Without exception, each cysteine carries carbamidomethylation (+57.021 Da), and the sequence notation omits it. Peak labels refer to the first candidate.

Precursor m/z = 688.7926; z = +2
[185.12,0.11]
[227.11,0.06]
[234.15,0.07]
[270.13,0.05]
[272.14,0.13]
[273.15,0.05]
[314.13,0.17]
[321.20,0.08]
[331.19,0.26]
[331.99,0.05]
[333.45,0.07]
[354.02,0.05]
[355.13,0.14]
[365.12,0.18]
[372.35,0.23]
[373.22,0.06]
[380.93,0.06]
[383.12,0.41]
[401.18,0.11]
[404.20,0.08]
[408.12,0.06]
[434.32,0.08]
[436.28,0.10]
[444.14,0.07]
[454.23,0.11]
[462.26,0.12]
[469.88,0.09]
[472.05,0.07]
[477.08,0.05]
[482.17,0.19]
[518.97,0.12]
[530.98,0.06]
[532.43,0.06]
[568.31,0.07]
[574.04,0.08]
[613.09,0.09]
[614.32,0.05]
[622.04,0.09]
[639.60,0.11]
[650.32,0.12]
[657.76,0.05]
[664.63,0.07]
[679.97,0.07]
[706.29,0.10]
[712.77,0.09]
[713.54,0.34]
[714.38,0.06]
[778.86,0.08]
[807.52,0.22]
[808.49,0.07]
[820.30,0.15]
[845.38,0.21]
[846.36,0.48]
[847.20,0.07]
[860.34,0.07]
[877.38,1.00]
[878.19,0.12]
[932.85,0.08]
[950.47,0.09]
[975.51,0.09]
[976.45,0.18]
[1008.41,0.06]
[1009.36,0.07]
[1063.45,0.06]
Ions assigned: {"462.26": "y4", "706.29": "y6", "820.30": "y7", "877.38": "y8", "976.45": "y9", "1063.45": "y10", "532.43": "y10++", "227.11": "b2", "314.13": "b3", "401.18": "b4", "444.14": "y4-H2O", "860.34": "y8-NH3", "383.12": "b4-H2O", "482.17": "b5-H2O", "679.97": "p-H2O++", "878.19": "y8 isotope"}
Likeliest peptide: [Gln->pyro-Glu]-QDSSVGNEDESVK
Estimated probability: 99%
Modifications: cyclisation to pyroglutamate on the N-terminus | Error: -2.4 ppm | Species: Mus musculus | Neutral mass: 1375.571 Da

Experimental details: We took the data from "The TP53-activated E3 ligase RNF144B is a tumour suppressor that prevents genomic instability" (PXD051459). Source species: Mus musculus. Experimental condition: material: oncogene-expressing (E1A, HRas G12V) mouse embryonic fibroblasts; genotype: Rnf144b knockdown (shRNA); medium: DMEM with 10% FBS. Cleavage enzyme: trypsin. Acquisition: HCD on Orbitrap Eclipse. MS2 resolution: low (0.5 m/z tolerance).